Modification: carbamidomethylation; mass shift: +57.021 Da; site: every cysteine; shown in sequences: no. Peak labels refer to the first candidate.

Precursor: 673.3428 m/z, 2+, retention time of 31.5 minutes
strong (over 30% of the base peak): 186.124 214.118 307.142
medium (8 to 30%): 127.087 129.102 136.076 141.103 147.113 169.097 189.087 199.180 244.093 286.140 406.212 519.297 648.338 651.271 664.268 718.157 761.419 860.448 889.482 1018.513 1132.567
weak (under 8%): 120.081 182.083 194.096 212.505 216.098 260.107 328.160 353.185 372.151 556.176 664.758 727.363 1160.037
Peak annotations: 186.124 a(2) | 307.142 y(2) | 214.118 b(2) | 1132.567 y(9) | 648.338 y(5) | 406.212 y(3) | 761.419 y(6) | 129.102 y(1)-18 | 519.297 y(4) | 147.113 y(1) | 244.093 NE internal | 889.482 y(7) | 372.151 NEQ internal | 328.160 b(3) | 216.098 NE-28 internal | 260.107 VC internal
Rank 1: NVNEQLEIVCK 0.99
Chemical formula: C56H96N16O20S | Calculated mass: 1344.6708 Da | Bonds covered: 9 of 10 | Source protein: Palmitoyl-protein thioesterase 1 (ppt1, Q54N35) | Residues: 79-89 | Organism: Dictyostelium discoideum | Measured neutral mass: 1344.671 Da

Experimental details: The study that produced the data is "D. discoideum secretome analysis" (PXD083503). This sample is of Dictyostelium discoideum origin. The study asks which proteins starved Dictyostelium discoideum amoebae secrete, to list candidate bacteriolytic effectors acting against Pseudomonas aeruginosa. Secreted proteins from a cell-free supernatant of starved cells were identified by LC-MS/MS in a single run. Recorded for this sample: material: culture supernatant (secretome); treatment: starvation; time: 6 h; medium: phosphate buffer-sorbitol with 100 µM CaCl2. The proteins were cleaved with trypsin. MS/MS acquired on Q Exactive.